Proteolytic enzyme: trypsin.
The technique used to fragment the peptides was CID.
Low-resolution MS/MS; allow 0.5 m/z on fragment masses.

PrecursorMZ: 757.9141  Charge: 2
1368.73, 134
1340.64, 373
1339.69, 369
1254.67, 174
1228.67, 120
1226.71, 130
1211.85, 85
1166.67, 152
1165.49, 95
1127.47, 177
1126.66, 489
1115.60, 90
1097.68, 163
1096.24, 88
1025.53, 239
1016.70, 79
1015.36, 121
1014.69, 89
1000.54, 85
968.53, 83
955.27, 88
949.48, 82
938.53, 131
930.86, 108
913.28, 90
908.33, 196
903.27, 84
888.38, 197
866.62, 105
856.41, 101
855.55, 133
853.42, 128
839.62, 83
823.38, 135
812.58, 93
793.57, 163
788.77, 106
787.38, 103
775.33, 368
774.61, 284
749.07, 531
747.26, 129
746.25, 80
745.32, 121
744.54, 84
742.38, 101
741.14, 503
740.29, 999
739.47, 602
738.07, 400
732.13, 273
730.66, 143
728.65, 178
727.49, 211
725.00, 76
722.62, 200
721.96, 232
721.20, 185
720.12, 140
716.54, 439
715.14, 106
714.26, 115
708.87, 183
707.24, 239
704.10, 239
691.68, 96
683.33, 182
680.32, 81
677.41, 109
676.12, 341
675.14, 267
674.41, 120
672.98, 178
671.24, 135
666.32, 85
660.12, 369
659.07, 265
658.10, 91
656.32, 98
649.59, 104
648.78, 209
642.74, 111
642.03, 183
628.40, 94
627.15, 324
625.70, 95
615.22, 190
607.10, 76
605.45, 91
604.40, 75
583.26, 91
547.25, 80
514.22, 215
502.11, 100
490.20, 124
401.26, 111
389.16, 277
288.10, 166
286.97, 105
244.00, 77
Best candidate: (+42.01)-MILGGLIDGLTGANK
Confidence: almost certain, 99%
Close rivals: none
Mods: acetylation on the N-terminus | Theoretical neutral mass: 1513.8174 Da | Mass error: -2.5 ppm | Cleavages seen: 10 of 14 | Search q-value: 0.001 | Precursor neutral mass: 1513.814 Da | Order not fixed by the main ion series: M1-I2, G9-L10, G12-A13
Peaks accounted for: 244.00 is y2-NH3, 286.97 is b2, 389.16 is y4, 490.20 is y5, 514.22 is b5, 627.15 is b6, 660.12 is y7, 740.29 is b7, 741.14 is b7+i, 749.07 is p-H2O^2, 775.33 is y8, 855.55 is b8, 888.38 is y9, 1025.53 is b10, 1115.60 is y12, 1126.66 is b11, 1127.47 is b11+i, 1165.49 is b12-H2O, 1228.67 is y13, 1254.67 is b13, 1368.73 is b14